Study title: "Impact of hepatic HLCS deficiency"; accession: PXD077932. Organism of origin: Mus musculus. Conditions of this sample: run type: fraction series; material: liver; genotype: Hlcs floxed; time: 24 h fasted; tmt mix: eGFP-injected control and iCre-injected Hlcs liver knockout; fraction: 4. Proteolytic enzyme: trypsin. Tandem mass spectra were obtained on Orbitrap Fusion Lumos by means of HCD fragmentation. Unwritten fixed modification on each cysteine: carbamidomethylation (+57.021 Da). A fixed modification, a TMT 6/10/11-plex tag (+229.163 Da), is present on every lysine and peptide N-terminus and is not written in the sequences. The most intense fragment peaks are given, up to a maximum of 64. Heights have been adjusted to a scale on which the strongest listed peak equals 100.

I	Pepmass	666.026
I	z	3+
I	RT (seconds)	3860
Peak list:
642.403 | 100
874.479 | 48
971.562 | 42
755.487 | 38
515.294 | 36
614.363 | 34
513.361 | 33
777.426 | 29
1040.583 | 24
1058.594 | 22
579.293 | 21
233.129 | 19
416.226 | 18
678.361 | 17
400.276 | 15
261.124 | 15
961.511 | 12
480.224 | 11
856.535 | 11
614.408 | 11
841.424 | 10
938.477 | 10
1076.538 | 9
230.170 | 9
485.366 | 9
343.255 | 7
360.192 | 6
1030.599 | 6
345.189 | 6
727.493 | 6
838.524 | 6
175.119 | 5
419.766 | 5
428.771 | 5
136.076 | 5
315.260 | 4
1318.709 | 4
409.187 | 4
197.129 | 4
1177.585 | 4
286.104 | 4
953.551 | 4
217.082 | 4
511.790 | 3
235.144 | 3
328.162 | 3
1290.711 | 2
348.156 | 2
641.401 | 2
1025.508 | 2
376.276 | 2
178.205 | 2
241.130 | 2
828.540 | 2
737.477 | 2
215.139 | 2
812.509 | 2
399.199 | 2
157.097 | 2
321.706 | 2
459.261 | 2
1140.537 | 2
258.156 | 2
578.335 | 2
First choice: IGIELTDSPYVVASM(ox)R (0.99)
Modified residues: oxidation on M15
Elemental formula: C85[13C]4H147N20[15N]O28S
Monoisotopic mass: 1995.0550 Da
Cleavages seen: 14 of 15
Protein match: Phosphoenolpyruvate carboxykinase, cytosolic [GTP] (Pck1, Q9Z2V4)
Organism: Mus musculus
Observed mass: 1995.056 Da
Marked peaks:
b(4) 642.40
y(8)-CH4SO 874.48
b(7) 971.56
b(5) 755.49
y(5)-CH4SO 515.29
y(6)-CH4SO 614.36
b(3) 513.36
y(7)-CH4SO 777.43
b(8)-H2O 1040.58
b(8) 1058.59
y(5) 579.29
int PY-CO 233.13
y(4)-CH4SO 416.23
y(6) 678.36
b(2) 400.28
int PY 261.12
y(9)-CH4SO 961.51
y(4) 480.22
b(6) 856.54
a(4) 614.41
y(7) 841.42
y(8) 938.48
y(10)-CH4SO 1076.54
cleaved tag 230.17
a(3) 485.37
b(1) 343.26
int PYV 360.19
a(8) 1030.60
y(3)-CH4SO 345.19
a(5) 727.49
b(6)-H2O 838.52
y(1) 175.12
imm Y 136.08
a(1) 315.26
b(10) 1318.71
y(3) 409.19
int LT-H2O 197.13
y(11)-CH4SO 1177.59
b(7)-H2O 953.55
int TD 217.08
a(10) 1290.71
int SPY 348.16
y(9) 1025.51
a(6) 828.54
b(5)-H2O 737.48
int LT 215.14
int PYVV 459.26
y(10) 1140.54
y(2)-CH4SO 258.16